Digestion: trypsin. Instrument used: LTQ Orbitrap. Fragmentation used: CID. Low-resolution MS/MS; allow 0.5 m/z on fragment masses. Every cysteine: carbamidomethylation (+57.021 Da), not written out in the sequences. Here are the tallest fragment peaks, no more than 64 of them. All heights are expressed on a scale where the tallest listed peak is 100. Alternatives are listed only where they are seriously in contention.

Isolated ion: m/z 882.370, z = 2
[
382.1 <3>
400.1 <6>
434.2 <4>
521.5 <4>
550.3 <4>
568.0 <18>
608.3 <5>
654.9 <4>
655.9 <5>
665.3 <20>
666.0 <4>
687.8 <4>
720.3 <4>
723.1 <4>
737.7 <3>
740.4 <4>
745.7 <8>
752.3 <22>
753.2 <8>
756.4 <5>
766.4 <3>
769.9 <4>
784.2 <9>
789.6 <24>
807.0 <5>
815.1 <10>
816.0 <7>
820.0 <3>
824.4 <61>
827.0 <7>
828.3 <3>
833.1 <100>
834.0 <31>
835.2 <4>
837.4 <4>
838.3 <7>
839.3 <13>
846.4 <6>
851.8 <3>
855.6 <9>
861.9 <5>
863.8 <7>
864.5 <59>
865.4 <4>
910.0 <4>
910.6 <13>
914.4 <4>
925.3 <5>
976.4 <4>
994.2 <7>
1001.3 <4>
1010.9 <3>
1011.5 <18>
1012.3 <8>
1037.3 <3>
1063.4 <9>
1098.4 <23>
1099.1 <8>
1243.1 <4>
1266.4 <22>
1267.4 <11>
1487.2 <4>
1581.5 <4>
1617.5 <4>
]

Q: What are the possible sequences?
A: {"DASGS[Phospho]PASTASSGSSSSLK": 0.90, "DAS[Phospho]GSPASTASSGSSSSLK": 0.05}

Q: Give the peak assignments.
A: b5-H3PO4 (400.1), y4 (434.2), b7-H3PO4 (568.0), y6 (608.3), y7 (665.3), y17-H3PO4++ (740.4), y16++ (745.7), y8 (752.3), b8 (753.2), b9-H3PO4 (756.4), y17++ (789.6), parent-H3PO4++ (833.1), y9 (839.3), y10 (910.6), b11-H3PO4 (914.4), b10 (925.3), b11-H2O (994.2), b12-H3PO4 (1001.3), y11 (1011.5), b11 (1012.3), y12 (1098.4), y14 (1266.4), y14 isotope (1267.4), b18 (1617.5)

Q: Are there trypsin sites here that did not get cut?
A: No missed cleavages.

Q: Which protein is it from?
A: Transducin-like enhancer protein 1 (Tle1, Q62440), residues 280 to 298.